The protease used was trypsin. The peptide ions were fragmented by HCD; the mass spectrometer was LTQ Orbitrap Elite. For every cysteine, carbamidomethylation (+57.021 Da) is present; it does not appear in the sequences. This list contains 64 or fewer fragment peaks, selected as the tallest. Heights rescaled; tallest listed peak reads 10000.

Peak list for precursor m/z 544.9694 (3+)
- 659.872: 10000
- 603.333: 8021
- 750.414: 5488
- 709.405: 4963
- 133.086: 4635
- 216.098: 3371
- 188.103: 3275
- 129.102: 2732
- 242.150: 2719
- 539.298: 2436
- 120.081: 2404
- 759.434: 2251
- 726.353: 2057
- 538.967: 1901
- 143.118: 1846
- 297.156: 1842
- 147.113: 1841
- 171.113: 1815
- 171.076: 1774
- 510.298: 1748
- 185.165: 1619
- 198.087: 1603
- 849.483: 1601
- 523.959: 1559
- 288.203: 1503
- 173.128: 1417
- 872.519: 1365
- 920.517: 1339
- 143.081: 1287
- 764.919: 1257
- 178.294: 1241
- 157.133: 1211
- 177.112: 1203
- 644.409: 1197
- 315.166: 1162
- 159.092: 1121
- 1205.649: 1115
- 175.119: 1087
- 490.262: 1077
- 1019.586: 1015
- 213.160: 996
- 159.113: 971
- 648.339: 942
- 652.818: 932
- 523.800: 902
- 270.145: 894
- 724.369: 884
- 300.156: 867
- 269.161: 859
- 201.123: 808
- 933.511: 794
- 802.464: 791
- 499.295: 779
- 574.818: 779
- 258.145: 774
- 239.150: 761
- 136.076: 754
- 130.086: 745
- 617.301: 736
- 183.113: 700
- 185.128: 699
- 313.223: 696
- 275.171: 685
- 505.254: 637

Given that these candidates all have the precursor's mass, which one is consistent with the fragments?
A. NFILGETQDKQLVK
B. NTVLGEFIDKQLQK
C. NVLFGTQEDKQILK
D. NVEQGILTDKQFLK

Answer: B (NTVLGEFIDKQLQK).

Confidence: near certain
Interpreted peaks: y11++ at 659.872; y10++ at 603.333; y12++ at 709.405; b2 at 216.098; a2 at 188.103; y1-H2O at 129.102; int. QL at 242.150; p-NH3+++ at 539.298; Imm-F at 120.081; y6 at 759.434; p-H2O+++ at 538.967; int. LG-CO at 143.118; b3-H2O at 297.156; y1 at 147.113; int. LG at 171.113; y8++ at 510.298; int. VL-CO at 185.165; b2-H2O at 198.087; int. TV-CO at 173.128; y7 at 872.519; y5 at 644.409; b3 at 315.166; y10 at 1205.649; y8 at 1019.586; int. VL at 213.160; int. LGE at 300.156; int. TV at 201.123; y9++ at 574.818; y2-NH3 at 258.145; y1-NH3 at 130.086; int. TV-H2O at 183.113; y2 at 275.171